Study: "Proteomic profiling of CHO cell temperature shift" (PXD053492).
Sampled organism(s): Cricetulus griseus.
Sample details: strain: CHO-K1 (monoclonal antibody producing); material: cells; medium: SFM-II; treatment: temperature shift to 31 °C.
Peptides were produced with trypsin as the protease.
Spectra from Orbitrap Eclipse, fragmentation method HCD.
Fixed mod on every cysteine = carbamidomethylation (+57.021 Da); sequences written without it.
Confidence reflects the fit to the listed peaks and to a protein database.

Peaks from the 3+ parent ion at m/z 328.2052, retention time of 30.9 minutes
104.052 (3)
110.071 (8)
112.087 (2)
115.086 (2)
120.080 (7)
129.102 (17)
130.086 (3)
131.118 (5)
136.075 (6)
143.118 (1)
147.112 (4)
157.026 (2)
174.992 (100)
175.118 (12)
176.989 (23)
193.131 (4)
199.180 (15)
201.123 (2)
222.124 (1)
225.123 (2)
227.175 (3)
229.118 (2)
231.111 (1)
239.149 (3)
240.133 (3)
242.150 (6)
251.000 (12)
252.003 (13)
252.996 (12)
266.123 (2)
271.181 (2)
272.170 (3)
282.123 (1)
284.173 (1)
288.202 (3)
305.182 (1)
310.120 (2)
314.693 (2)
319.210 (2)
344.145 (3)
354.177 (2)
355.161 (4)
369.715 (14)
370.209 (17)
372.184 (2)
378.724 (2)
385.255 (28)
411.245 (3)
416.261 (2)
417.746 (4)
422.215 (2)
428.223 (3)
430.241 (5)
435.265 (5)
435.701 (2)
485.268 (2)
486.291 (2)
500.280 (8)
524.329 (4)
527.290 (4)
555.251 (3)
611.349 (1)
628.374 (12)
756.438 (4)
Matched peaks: 385.255: y3; 370.209: y6-NH3++; 199.180: a2; 369.715: y6-H2O++; 175.118: y1; 628.374: y5; 500.280: y4; 435.265: y7++; 193.131: y3++; 756.438: y6; 227.175: b2; 288.202: y2; 372.184: int QKD; 485.268: int IQKD; 112.087: immonium R-NH3; 314.693: y5++; 378.724: y6++; 611.349: y5-NH3
First choice: IIQKDPLR, probability 0.99
PTMs: none | Molecular formula: C44H79N13O12 | Error: -3.4 ppm | Intensity explained: 31% | Bond coverage: 7 of 7 | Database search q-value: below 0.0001 | Observed mass: 981.594 Da | Residues whose order the peaks leave open: none